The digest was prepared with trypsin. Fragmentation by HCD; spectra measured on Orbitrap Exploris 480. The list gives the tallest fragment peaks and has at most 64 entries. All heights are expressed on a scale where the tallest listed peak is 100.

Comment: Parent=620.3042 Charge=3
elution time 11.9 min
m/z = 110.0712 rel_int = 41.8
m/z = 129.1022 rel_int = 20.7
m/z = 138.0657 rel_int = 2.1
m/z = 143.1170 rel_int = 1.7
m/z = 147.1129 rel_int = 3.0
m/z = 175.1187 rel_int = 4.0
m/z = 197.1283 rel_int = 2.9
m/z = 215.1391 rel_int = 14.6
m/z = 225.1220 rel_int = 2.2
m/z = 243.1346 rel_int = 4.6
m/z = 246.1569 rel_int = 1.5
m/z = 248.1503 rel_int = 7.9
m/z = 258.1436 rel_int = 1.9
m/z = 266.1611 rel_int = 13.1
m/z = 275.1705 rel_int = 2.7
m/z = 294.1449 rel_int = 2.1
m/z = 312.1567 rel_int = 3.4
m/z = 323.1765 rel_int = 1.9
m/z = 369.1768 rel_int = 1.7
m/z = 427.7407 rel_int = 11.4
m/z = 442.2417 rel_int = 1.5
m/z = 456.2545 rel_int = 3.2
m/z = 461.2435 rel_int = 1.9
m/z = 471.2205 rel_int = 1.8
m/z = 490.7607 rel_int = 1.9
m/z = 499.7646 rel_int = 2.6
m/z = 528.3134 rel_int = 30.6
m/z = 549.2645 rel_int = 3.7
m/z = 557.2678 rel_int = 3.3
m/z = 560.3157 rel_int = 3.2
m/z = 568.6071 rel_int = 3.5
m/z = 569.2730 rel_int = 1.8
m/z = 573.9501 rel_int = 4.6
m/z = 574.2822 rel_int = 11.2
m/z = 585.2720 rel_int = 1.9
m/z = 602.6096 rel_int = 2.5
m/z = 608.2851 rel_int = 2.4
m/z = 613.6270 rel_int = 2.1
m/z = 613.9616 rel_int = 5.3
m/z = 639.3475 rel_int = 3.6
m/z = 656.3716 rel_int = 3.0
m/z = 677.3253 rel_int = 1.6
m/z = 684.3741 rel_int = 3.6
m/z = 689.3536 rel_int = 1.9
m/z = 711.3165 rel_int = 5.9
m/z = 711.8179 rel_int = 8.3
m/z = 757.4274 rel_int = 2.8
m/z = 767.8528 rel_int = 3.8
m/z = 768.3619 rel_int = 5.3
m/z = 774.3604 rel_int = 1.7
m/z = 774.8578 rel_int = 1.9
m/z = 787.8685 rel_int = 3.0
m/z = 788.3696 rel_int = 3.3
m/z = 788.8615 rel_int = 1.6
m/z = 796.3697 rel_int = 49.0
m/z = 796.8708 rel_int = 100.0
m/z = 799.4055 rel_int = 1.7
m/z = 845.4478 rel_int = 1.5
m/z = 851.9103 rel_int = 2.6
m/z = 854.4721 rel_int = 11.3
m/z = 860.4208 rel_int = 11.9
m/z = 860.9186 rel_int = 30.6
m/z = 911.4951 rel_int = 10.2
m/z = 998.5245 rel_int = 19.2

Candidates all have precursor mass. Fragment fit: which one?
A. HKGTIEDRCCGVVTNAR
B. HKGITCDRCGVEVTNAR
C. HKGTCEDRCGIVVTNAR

HKGITCDRCGVEVTNAR, candidate B. Count of matched b and y ions: 6 for A, 8 for B and 6 for C.

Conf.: 0.99
Marked peaks:
mz,ion
175.1187,y1
246.1569,y2
461.2435,y4
560.3157,y5
689.3536,y6
845.4478,y8
266.1611,b2
323.1765,b3
788.3696,y15-H2O++
788.8615,y15-NH3++
248.1503,b2-H2O
312.1567,b6-NH3++
369.1768,b7-H2O++
110.0712,immonium H
Looks chimeric with: ELSGPTQPGVQK/2 at m/z 620.83, with y1 147.1129, b2 243.1346, y2 275.1705, y5 528.3134, y6 656.3716, y8 854.4721, y9 911.4951, y10 998.5245